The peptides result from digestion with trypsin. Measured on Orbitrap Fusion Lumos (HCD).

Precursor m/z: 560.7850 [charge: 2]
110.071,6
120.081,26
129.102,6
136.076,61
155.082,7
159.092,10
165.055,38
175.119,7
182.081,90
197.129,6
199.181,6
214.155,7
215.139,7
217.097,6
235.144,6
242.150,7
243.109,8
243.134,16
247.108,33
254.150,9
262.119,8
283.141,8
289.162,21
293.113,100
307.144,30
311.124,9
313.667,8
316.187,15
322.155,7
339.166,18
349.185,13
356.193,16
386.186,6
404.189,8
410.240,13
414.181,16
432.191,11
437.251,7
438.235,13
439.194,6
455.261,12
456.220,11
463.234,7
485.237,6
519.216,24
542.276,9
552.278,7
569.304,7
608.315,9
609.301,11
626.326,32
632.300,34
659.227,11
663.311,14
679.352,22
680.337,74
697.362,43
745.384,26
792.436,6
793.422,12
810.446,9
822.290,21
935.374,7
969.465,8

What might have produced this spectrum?
QINVGNALEY (prob. 0.98)

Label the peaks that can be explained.
182.081  y1
311.124  y2
242.150  b2
356.193  b3
455.261  b4
626.326  b6
697.362  b7
810.446  b8
293.113  y2-18
339.166  b3-17
437.251  b4-18
438.235  b4-17
608.315  b6-18
609.301  b6-17
679.352  b7-18
680.337  b7-17
792.436  b8-18
793.422  b8-17
214.155  a2
552.278  precursor-17^2
215.139  int. LE-28
243.109  int. GNA
243.134  int. LE
136.076  immonium Y

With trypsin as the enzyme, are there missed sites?
There are none.

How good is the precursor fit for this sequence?
m/z calculated: 560.7853. Resulting error: -0.5 ppm.

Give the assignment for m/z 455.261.
You are looking at b4 at m/z 455.261, which corresponds to the first 4 residues (QINV), charge 1+.